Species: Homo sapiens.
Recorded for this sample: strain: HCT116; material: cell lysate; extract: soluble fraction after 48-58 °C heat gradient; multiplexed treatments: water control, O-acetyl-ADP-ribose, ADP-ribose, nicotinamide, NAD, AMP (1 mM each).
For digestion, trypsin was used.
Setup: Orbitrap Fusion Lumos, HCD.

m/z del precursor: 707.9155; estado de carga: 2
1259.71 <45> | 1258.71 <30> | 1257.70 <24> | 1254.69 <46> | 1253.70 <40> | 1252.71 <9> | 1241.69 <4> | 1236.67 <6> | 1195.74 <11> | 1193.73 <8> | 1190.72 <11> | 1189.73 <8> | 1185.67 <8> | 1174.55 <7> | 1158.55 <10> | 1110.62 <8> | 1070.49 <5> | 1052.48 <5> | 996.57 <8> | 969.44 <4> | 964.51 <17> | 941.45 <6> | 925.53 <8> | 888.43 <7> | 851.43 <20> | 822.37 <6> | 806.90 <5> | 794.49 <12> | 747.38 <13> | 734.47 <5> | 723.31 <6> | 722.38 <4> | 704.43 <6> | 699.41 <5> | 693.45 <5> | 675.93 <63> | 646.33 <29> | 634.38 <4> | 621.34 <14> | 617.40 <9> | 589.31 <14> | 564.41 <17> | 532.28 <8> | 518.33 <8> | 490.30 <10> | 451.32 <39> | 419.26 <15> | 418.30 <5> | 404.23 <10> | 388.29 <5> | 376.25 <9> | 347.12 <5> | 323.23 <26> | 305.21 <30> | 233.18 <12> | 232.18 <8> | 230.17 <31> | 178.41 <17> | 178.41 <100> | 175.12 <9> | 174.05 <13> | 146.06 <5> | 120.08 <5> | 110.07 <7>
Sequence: [+304.2071]-NAMTELK[+304.2071] (near certain)
Modifications: a TMTpro tag on the N-terminus and a TMTpro tag on K7 | Formula: C49[13C]14H109N11[15N]4O18S | Precursor mass error: +1.2 ppm | Cleavages seen: 6 of 6 | Source protein: Ceramide transfer protein (CERT1, Q9Y5P4) | Taxon: Homo sapiens | Order not shown by the fragments: none
Fragment assignments:
  451.32 y1
  305.21 tag ion
  851.43 b5
  964.51 b6
  564.41 y2
  419.26 b1
  621.34 b3
  794.49 y4
  490.30 b2
  996.57 y6
  925.53 y5
  699.41 precursor-NH3²⁺
  693.45 y3
  722.38 b4